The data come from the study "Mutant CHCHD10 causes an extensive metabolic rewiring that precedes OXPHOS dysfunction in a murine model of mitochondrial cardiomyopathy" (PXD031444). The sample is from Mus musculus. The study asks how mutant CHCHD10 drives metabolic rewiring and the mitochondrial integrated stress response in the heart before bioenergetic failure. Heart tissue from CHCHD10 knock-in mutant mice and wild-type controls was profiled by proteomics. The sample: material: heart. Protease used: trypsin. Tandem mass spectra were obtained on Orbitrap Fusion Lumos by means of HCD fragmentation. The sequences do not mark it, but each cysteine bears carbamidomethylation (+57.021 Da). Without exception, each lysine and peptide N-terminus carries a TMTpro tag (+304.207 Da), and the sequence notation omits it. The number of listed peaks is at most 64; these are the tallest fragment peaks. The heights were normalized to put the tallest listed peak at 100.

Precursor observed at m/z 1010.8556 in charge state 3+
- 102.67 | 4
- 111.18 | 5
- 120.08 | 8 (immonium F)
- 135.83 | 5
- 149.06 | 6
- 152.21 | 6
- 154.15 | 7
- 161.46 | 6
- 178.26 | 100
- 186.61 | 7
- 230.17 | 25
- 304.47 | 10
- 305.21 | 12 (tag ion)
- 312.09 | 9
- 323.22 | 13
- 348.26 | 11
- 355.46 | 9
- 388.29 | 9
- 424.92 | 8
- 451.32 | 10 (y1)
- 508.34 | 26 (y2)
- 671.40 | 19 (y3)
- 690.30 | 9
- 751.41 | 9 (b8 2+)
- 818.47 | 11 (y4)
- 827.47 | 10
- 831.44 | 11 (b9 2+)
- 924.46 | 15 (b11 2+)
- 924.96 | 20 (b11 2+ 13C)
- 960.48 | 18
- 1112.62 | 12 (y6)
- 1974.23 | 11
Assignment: KYGETANECGEAFFFYGK
Confidence: 0.90
Lower-ranked matches: -
Modified residues: only the fixed ones
Elemental formula: C121[13C]21H207N25[15N]6O39S
Calculated monoisotopic mass: 3029.5415 Da
Precursor neutral mass: 3029.545 Da
Order not shown by the fragments: K1-E8, G10-E11